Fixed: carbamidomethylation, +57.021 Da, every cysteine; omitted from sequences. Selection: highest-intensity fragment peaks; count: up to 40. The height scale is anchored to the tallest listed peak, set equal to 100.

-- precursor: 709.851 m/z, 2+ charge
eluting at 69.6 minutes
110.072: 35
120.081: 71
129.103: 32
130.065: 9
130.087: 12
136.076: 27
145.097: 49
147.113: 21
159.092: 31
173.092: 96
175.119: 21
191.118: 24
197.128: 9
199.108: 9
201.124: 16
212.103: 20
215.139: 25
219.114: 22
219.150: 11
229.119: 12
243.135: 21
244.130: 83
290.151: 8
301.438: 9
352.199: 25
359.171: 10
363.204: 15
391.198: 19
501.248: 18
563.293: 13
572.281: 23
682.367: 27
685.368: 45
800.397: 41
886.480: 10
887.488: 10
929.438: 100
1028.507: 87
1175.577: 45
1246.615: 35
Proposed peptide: TAAFVEDLAYYR [0.99]
Modified residues: none; Calculated mass: 1417.6878 Da; Matched intensity: 72%; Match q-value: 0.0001
Explained peaks: 175.119 y1, 501.248 y3, 572.281 y4, 685.368 y5, 800.397 y6, 929.438 y7, 1028.507 y8, 1175.577 y9, 1246.615 y10, 173.092 b2, 244.130 b3, 391.198 b4, 145.097 a2, 363.204 a4, 191.118 internal-AF-CO, 201.124 internal-VE-CO, 219.114 internal-AF, 229.119 internal-VE, 290.151 internal-AAF, 120.081 imm(F), 136.076 imm(Y)

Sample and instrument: The sample comes from Danio rerio. Sample details: material: gastrointestinal tract. Protease: trypsin. Acquisition: HCD on Q Exactive HF.